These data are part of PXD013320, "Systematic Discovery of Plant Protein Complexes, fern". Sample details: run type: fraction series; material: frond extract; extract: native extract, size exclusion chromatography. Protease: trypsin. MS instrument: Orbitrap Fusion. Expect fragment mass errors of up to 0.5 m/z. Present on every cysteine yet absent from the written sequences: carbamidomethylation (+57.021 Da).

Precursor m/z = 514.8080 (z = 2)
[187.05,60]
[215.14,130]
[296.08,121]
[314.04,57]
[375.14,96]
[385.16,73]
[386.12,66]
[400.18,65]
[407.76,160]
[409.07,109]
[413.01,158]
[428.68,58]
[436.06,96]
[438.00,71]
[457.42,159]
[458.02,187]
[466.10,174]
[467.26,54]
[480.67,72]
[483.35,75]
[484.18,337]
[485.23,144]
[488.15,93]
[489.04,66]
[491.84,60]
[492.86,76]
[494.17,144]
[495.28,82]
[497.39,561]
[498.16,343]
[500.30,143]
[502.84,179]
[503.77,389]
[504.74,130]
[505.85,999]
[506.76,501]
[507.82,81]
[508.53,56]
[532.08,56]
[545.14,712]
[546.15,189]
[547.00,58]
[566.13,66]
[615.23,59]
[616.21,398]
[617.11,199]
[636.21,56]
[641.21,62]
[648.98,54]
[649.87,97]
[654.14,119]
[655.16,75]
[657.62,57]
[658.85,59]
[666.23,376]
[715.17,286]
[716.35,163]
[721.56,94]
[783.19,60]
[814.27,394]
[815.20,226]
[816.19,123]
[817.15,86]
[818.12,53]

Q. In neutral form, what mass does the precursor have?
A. 1027.601 Da, the result of (m/z minus 1.00728) times 2.

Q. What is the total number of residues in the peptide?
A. Residues: 10.

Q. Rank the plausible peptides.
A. ITVVAGIEAR, 99%

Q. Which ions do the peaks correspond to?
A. 187.05 -> a2; 215.14 -> b2; 296.08 -> b3-18; 314.04 -> b3; 375.14 -> y3; 385.16 -> a4; 407.76 -> y8(2+); 413.01 -> b4; 466.10 -> b5-18; 467.26 -> b5-18+i; 484.18 -> b5; 485.23 -> b5+i; 488.15 -> y4; 505.85 -> prec-18(2+); 545.14 -> y5; 546.15 -> y5+i; 616.21 -> y6; 617.11 -> y6+i; 636.21 -> b7-18; 654.14 -> b7; 715.17 -> y7; 716.35 -> y7+i; 783.19 -> b8; 814.27 -> y8; 815.20 -> y8+i

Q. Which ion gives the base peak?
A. The ion prec-18(2+) gives the peak at m/z 505.85; it corresponds to the whole peptide after loss of water.

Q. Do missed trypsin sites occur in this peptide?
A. No missed cleavages.

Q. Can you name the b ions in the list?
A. b2, b3, b4, b5, b7 and b8.

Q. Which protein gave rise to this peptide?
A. adenine phosphoribosyltransferase (KP509_06G020500, A0A8T2ULW9), residues 103 to 112; the same sequence is also encoded elsewhere (other genes: 4).